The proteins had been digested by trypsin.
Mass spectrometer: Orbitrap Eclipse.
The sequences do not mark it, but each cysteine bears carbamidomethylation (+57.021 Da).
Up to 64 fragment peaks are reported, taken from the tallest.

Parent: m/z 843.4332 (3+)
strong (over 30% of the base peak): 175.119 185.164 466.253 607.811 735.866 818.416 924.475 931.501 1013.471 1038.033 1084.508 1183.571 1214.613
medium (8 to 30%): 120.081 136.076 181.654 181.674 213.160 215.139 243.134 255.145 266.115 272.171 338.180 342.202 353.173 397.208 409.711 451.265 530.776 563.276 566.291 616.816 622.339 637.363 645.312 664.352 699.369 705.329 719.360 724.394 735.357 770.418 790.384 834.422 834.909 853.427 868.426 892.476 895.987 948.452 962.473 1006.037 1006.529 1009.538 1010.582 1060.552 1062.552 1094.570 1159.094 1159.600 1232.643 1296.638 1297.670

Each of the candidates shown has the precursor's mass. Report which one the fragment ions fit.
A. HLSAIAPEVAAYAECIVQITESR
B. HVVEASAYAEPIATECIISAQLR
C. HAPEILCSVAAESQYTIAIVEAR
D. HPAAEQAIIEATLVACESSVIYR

D, sequence HPAAEQAIIEATLVACESSVIYR.

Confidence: secure
Assigned peaks: [(136.08, "Y immonium"), (175.12, "y1"), (185.16, "internal LV-CO"), (213.16, "internal LV"), (215.14, "internal TL"), (243.13, "internal IE"), (338.18, "y2"), (353.17, "b7(2+)"), (409.71, "b8(2+)"), (451.27, "y3"), (466.25, "b9(2+)"), (530.78, "b10(2+)"), (566.29, "b11(2+)"), (607.81, "b12-H2O(2+)"), (616.82, "b12(2+)"), (637.36, "y5"), (664.35, "b13-H2O(2+)"), (699.37, "y12(2+)"), (705.33, "b7"), (724.39, "y6"), (790.38, "y14-H2O(2+)"), (818.42, "b8"), (853.43, "y7"), (931.50, "b9"), (1013.47, "y8"), (1060.55, "b10"), (1084.51, "y9"), (1183.57, "y10"), (1214.61, "b12-H2O"), (1232.64, "b12"), (1296.64, "y11")]